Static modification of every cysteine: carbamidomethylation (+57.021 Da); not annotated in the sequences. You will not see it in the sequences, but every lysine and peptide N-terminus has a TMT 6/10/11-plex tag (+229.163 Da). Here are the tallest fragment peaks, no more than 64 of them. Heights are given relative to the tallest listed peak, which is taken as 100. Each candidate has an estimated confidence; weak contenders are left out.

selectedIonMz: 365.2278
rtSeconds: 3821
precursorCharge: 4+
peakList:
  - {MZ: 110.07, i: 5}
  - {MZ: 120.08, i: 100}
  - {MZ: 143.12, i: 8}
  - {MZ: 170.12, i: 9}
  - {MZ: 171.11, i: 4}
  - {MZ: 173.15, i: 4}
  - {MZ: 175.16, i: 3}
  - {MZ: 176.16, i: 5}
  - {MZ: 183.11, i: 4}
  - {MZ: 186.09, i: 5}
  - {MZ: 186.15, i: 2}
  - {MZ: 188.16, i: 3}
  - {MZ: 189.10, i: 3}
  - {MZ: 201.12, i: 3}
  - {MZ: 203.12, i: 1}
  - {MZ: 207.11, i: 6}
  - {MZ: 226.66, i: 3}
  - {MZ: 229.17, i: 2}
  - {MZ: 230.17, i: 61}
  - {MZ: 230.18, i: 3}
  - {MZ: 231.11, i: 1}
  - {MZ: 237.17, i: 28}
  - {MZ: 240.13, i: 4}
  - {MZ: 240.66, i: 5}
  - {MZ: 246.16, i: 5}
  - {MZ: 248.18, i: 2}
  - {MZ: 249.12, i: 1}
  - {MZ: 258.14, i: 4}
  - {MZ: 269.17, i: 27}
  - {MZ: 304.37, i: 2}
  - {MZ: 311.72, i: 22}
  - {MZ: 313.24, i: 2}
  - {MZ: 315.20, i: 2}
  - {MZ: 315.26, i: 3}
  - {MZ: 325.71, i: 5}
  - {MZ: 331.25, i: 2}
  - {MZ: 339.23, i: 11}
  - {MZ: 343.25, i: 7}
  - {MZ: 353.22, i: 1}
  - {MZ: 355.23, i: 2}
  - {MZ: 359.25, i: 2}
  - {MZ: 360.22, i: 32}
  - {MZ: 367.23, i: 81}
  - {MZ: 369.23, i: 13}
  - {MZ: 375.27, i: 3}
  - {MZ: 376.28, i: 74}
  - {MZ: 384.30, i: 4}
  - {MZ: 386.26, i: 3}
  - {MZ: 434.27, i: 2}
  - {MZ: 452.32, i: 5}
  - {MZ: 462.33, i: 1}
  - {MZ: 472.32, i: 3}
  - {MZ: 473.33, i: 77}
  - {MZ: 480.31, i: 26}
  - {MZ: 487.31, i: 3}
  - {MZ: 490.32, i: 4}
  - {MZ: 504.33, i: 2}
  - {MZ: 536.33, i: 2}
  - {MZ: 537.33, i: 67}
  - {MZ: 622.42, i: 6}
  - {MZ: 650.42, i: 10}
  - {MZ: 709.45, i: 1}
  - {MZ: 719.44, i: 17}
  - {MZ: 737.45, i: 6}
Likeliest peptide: HIGISFTPK, probability 99%
PTMs: only the fixed ones | Share of listed intensity explained: 84% | Bonds covered: 7 of 8 | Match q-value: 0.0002 | Protein match: Filamin-C (FLNC, Q14315) | Organism: Homo sapiens | Neutral mass: 1456.882 Da | Order taken from the database: F6-T7
Peaks accounted for: 110.07 = Imm-H; 120.08 = Imm-F; 143.12 = internal-IG-CO; 171.11 = internal-IG; 183.11 = internal-IS-H2O; 201.12 = internal-IS; 230.17 = tag ion; 231.11 = internal-FT-H2O; 237.17 = y2 2+; 240.13 = internal-GIS-H2O; 240.66 = b2 2+; 249.12 = internal-FT; 258.14 = internal-GIS; 269.17 = b3 2+; 325.71 = b4 2+; 339.23 = a1; 359.25 = y1-NH3; 360.22 = b5-H2O 2+; 367.23 = b1; 369.23 = b5 2+; 376.28 = y1; 452.32 = a2; 473.33 = y2; 480.31 = b2; 537.33 = b3; 622.42 = a4; 650.42 = b4; 709.45 = a5; 719.44 = b5-H2O; 737.45 = b5

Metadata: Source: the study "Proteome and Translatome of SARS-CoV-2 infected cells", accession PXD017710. Material from Homo sapiens was analysed. The protein sample was treated with trypsin for digestion. Instrument and fragmentation method: Q Exactive HF, HCD.